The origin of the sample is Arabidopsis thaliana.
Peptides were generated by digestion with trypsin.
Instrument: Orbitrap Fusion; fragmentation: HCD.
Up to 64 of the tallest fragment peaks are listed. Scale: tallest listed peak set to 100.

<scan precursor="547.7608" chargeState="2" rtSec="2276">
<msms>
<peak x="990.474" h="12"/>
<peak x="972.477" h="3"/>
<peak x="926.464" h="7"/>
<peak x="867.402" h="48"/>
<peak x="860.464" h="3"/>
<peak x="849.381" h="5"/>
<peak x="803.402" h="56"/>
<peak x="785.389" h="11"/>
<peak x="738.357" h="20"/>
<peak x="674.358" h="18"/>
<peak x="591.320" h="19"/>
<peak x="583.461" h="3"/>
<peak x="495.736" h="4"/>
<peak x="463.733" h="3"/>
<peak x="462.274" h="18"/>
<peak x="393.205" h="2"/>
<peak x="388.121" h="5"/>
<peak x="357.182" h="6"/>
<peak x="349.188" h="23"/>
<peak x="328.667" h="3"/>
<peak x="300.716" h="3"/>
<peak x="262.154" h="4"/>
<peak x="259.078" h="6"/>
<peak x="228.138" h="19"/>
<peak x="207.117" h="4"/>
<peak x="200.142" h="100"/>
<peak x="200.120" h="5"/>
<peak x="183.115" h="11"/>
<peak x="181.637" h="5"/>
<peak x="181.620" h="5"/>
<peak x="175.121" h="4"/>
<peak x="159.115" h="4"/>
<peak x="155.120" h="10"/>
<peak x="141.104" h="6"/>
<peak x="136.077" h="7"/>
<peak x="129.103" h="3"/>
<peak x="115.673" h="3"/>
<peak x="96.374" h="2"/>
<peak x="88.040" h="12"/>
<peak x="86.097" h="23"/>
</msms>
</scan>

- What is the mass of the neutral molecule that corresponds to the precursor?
  Take the m/z, subtract 1.00728, multiply what remains by 2, and you get 1093.507 Da.

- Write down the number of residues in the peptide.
  A total of 9 residues.

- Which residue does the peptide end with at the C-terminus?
  Arginine, i.e. R.

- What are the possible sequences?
  NIEM[Oxidation]EISSR [secure, 99%]

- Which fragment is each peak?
  a2+	200.142
y7-CH4SO+	803.402
y7+	867.402
y3+	349.188
immonium L/I	86.097
y6+	738.357
y5+	591.320
b2+	228.138
y4+	462.274
y6-CH4SO+	674.358
b3+	357.182
y1+	175.121
y2+	262.154

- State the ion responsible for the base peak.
  The ion observed at m/z 200.142 is a2+. It represents the first 2 residues (NI), charge 1+, minus CO.

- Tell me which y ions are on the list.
  y1, y2, y3, y4, y5, y6 and y7.

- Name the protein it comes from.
  UPF0496 protein At3g28290 (At3g28290, P0DI78), residues 204 to 212.

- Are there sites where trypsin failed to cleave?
  The peptide contains none.